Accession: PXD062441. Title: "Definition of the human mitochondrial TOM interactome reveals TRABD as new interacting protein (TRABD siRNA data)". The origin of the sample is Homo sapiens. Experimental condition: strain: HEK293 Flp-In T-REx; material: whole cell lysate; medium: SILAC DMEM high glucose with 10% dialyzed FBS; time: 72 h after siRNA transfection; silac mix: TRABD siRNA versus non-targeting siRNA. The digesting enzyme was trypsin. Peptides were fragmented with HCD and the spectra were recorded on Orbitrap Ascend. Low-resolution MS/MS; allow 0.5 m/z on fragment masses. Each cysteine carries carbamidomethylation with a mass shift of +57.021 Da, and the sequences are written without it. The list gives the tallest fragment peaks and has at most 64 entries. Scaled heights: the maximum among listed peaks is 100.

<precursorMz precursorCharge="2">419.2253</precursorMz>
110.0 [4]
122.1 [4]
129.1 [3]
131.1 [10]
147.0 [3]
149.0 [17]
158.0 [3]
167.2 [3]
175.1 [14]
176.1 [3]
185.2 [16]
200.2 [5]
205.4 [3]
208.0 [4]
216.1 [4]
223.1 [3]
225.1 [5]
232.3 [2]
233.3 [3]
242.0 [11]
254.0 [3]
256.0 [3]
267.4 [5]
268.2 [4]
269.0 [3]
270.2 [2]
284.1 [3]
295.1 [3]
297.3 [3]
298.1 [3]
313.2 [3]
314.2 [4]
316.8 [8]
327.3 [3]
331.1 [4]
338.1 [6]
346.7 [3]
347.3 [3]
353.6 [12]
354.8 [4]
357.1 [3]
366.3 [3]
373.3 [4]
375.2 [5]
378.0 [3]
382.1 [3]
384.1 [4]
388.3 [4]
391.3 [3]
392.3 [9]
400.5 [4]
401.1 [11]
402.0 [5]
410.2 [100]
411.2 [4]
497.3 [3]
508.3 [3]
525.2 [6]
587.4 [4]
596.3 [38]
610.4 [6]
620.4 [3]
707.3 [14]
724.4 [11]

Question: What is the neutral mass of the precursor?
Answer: It is 836.436 Da, since (m/z − 1.00728) × 2 gives that value.

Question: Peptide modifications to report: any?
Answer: Yes; a heavy SILAC label on R7.

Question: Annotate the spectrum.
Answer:
185.2  y1
596.3  y5
724.4  y6
242.0  b2
392.3  y3-H2O
707.3  y6-NH3
353.6  y6-H2O++
225.1  b2-NH3

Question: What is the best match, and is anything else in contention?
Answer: LQADPQR[+10.0083]
Confidence in the match: 99%

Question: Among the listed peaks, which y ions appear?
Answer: y1, y5 and y6.